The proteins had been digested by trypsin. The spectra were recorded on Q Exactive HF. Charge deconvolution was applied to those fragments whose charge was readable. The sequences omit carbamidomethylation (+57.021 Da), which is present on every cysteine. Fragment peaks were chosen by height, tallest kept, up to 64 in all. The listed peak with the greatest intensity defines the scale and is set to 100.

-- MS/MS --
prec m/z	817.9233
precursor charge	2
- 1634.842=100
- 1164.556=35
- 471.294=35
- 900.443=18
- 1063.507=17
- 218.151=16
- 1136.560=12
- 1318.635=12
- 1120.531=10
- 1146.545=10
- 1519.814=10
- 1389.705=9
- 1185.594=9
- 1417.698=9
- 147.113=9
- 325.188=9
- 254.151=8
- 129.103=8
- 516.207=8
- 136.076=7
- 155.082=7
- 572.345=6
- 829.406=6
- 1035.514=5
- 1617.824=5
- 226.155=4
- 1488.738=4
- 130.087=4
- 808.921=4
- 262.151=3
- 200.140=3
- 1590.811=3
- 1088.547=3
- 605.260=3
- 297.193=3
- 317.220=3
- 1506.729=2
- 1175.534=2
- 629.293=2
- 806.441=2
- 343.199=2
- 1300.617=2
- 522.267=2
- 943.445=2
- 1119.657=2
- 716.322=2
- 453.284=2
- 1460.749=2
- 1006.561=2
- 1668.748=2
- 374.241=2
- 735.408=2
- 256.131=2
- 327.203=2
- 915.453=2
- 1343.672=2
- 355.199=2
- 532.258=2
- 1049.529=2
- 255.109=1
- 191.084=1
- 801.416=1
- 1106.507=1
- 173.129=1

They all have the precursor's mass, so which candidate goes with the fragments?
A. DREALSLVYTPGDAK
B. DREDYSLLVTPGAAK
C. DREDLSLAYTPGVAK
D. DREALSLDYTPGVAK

Option C, DREDLSLAYTPGVAK. Matched ions (b and y): 5 for A, 7 for B, 21 for C and 15 for D.

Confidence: 99%
Fragment annotation: y1-H2O+ 129.103 | y1-NH3+ 130.087 | Imm-Y 136.076 | y1+ 147.113 | int PG 155.082 | y2-H2O+ 200.140 | y2+ 218.151 | int PGV 254.151 | b2-NH3+ 255.109 | int TPG 256.131 | y3+ 317.220 | int PGVA 325.188 | int TPGV 355.199 | y4+ 374.241 | y5+ 471.294 | b4+ 516.207 | b9++ 532.258 | y6+ 572.345 | b5+ 629.293 | b6+ 716.322 | y7+ 735.408 | a7+ 801.416 | y8+ 806.441 | precursor-H2O++ 808.921 | b7+ 829.406 | b8+ 900.443 | y10+ 1006.561 | a9+ 1035.514 | b9+ 1063.507 | a10+ 1136.560 | b10-H2O+ 1146.545 | b10+ 1164.556 | b12-H2O+ 1300.617 | b12+ 1318.635 | a13+ 1389.705 | b13+ 1417.698 | a14+ 1460.749 | b14+ 1488.738 | y14+ 1519.814 | precursor+ 1634.842